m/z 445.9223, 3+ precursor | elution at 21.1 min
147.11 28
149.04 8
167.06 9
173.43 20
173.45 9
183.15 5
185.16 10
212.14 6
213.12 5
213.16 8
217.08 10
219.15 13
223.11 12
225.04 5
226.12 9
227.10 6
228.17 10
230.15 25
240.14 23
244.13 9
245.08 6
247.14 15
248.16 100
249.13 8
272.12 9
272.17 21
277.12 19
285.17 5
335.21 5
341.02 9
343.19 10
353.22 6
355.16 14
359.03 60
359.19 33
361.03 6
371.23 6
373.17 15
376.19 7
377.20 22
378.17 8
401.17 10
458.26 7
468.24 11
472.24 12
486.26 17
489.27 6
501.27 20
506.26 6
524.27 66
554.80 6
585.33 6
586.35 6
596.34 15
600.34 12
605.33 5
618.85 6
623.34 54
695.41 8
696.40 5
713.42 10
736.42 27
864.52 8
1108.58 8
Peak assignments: [(147.11, "y1"), (185.16, "IV-CO internal"), (213.16, "IV internal"), (217.08, "DE-CO internal"), (219.15, "VF-CO internal"), (228.17, "b2"), (230.15, "y2-H2O"), (244.13, "KD internal"), (245.08, "DE internal"), (247.14, "VF internal"), (248.16, "y2"), (249.13, "FE-CO internal"), (277.12, "FE internal"), (343.19, "b3"), (353.22, "EKI-H2O internal"), (355.16, "KDE-H2O internal"), (359.19, "y3-H2O"), (371.23, "EKI internal"), (373.17, "KDE internal"), (376.19, "VFE internal"), (377.20, "y3"), (378.17, "FET internal"), (472.24, "b4"), (486.26, "DEKI internal"), (489.27, "IVFE internal"), (501.27, "KDEK internal"), (506.26, "y4-H2O"), (524.27, "y4"), (554.80, "y9++"), (600.34, "b5"), (605.33, "y5-H2O"), (618.85, "y10++"), (623.34, "y5"), (695.41, "b6-H2O"), (713.42, "b6"), (736.42, "y6"), (864.52, "y7")]
Rank 1: VKDEKIVFETK
Confidence: 99%
Alternatives: nothing close
Mods: none; Elemental formula: C61H102N14O19; Calculated monoisotopic mass: 1334.7446 Da; Mass error: +0.4 ppm; Cleavages seen: 10 of 10; Protein's organism: Clostridioides difficile

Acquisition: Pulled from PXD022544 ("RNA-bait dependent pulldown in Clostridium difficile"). Organism: Clostridioides difficile 630. Sample conditions: strain: 630; material: cell lysate; extract: RNA-bait pull-down eluate (streptavidin beads). Peptides were generated by digestion with trypsin. The mass spectrometer used was Orbitrap Fusion, with HCD as the fragmentation method.